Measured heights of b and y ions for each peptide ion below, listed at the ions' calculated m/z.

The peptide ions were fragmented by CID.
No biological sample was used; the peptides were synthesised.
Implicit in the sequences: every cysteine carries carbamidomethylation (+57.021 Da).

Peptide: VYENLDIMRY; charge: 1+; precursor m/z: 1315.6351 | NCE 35
392.18 : 20 b3; 469.22 : 50 y3
506.22 : 20 b4; 582.31 : 999 y4
619.31 : 50 b5; 697.33 : 90 y5
734.34 : 80 b6; 810.42 : 40 y6
847.42 : 30 b7; 924.46 : 619 y7
978.46 : 30 b8; 1053.50 : 70 y8
1134.56 : 470 b9; 1216.57 : 20 y9

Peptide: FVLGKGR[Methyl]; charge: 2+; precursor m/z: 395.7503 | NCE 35
216.14 : 20 y4(2+); 246.16 : 70 y2
247.14 : 370 b2; 272.68 : 649 y5(2+)
322.22 : 150 y6(2+); 360.23 : 50 b3
374.25 : 60 y3; 431.27 : 450 y4
544.36 : 999 y5; 545.34 : 170 b5
643.42 : 10 y6

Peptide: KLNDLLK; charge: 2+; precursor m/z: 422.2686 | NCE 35
147.11 : 799 y1; 260.20 : 999 y2
358.22 : 300 y6(2+); 373.28 : 699 y3
471.26 : 400 b4; 584.34 : 699 b5
697.42 : 799 b6

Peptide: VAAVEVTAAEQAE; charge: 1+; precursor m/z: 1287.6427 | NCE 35
470.26 : 20 b5; 569.33 : 30 b6
618.27 : 10 y6; 670.38 : 50 b7
719.32 : 40 y7; 741.41 : 130 b8
812.45 : 10 b9; 818.39 : 20 y8
941.49 : 30 b10; 947.43 : 20 y9
1046.50 : 20 y10; 1069.55 : 999 b11
1117.54 : 30 y11

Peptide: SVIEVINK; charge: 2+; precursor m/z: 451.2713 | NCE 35
187.11 : 320 b2; 261.16 : 50 y2
300.19 : 80 b3; 358.22 : 290 y6(2+)
374.24 : 90 y3; 429.23 : 70 b4
473.31 : 60 y4; 528.30 : 60 b5
602.35 : 210 y5; 641.39 : 50 b6
715.43 : 999 y6; 755.43 : 20 b7

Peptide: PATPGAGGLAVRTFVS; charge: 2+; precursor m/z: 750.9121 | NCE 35
270.14 : 100 b3; 446.77 : 20 y8(2+)
453.23 : 40 y4; 495.26 : 30 b6
524.80 : 20 b12(2+); 552.28 : 20 b7
567.82 : 20 y12(2+); 575.32 : 40 b13(2+)
609.34 : 140 y5; 616.34 : 949 y13(2+)
648.86 : 190 b14(2+); 666.87 : 450 y14(2+)
698.39 : 999 b15(2+); 702.39 : 30 y15(2+)
708.40 : 100 y6; 722.38 : 539 b9
779.44 : 140 y7; 793.42 : 30 b10
892.53 : 100 y8; 949.55 : 100 y9
1006.57 : 230 y10; 1048.59 : 50 b12
1077.61 : 70 y11; 1134.63 : 60 y12
1149.64 : 10 b13; 1231.68 : 569 y13
1296.71 : 20 b14; 1332.73 : 50 y14
1403.76 : 10 y15

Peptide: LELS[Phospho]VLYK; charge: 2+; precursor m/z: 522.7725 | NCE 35
243.13 : 849 b2; 310.18 : 310 y2
345.17 : 10 y5(2+); 356.22 : 100 b3
401.71 : 90 y6(2+); 423.26 : 180 y3
466.23 : 150 y7(2+); 622.28 : 50 b5
689.33 : 240 y5; 735.37 : 30 b6
802.41 : 999 y6; 898.43 : 40 b7
931.45 : 30 y7

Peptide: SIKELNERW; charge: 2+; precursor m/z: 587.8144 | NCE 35
201.12 : 20 b2; 205.10 : 20 y1
329.22 : 20 b3; 361.20 : 70 y2
458.26 : 140 b4; 485.77 : 150 b8(2+)
487.76 : 999 y7(2+); 490.24 : 50 y3
544.30 : 50 y8(2+); 571.34 : 70 b5
604.28 : 170 y4; 685.39 : 10 b6
717.37 : 310 y5; 814.43 : 20 b7
846.41 : 490 y6; 970.53 : 20 b8
974.51 : 150 y7

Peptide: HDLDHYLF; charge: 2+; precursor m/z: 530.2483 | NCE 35
166.09 : 160 y1; 241.11 : 10 b4(2+)
253.09 : 80 b2; 279.17 : 40 y2
309.64 : 20 b5(2+); 366.18 : 140 b3
391.17 : 140 b6(2+); 404.21 : 20 y6(2+)
442.23 : 30 y3; 447.71 : 999 b7(2+)
461.72 : 30 y7(2+); 481.20 : 70 b4
579.29 : 10 y4; 618.26 : 70 b5
694.32 : 20 y5; 781.33 : 70 b6
807.40 : 30 y6; 894.41 : 240 b7

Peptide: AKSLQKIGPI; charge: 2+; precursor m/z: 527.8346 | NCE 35
200.14 : 180 b2; 229.15 : 150 y2
286.18 : 140 y3; 287.17 : 40 b3
328.21 : 20 y6(2+); 328.71 : 20 b6(2+)
384.75 : 10 y7(2+); 399.26 : 60 y4
400.26 : 90 b4; 413.76 : 110 b8(2+)
428.27 : 50 y8(2+); 462.29 : 150 b9(2+)
492.32 : 210 y9(2+); 655.41 : 180 y6
656.41 : 140 b6; 768.50 : 210 y7
769.49 : 270 b7; 826.51 : 130 b8
855.53 : 999 y8; 923.57 : 30 b9

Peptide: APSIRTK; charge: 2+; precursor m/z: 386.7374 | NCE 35
147.11 : 20 y1; 169.10 : 90 b2
248.16 : 10 y2; 256.13 : 20 b3
302.69 : 190 y5(2+); 313.68 : 50 b6(2+)
351.22 : 999 y6(2+); 369.21 : 100 b4
404.26 : 40 y3; 517.35 : 90 y4
525.31 : 10 b5; 604.38 : 370 y5
626.36 : 30 b6; 701.43 : 30 y6

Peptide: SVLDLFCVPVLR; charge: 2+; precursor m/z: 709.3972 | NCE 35
288.20 : 30 y2; 300.19 : 30 b3
387.27 : 20 y3; 415.22 : 80 b4
484.32 : 999 y4; 502.29 : 20 y8(2+)
528.30 : 180 b5; 559.80 : 10 y9(2+)
583.39 : 300 y5; 616.35 : 360 y10(2+)
675.37 : 220 b6; 743.42 : 729 y6
835.40 : 160 b7; 890.49 : 859 y7
934.47 : 470 b8; 1003.58 : 160 y8
1031.52 : 20 b9; 1118.60 : 210 y9
1130.59 : 50 b10; 1231.69 : 60 y10
1243.68 : 150 b11

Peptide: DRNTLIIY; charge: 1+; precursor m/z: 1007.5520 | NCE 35
600.31 : 30 b5; 713.39 : 100 b6
826.48 : 280 b7; 892.53 : 999 y7

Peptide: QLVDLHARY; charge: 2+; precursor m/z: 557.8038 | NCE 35
182.08 : 190 y1; 242.15 : 60 b2
330.18 : 90 y5(2+); 338.18 : 80 y2
341.22 : 70 b3; 387.70 : 60 y6(2+)
389.22 : 30 b7(2+); 409.22 : 140 y3
437.23 : 80 y7(2+); 456.25 : 50 b4
467.27 : 999 b8(2+); 493.77 : 50 y8(2+)
546.28 : 170 y4; 659.36 : 140 y5
706.39 : 50 b6; 774.39 : 200 y6
777.43 : 20 b7; 873.46 : 250 y7
933.53 : 160 b8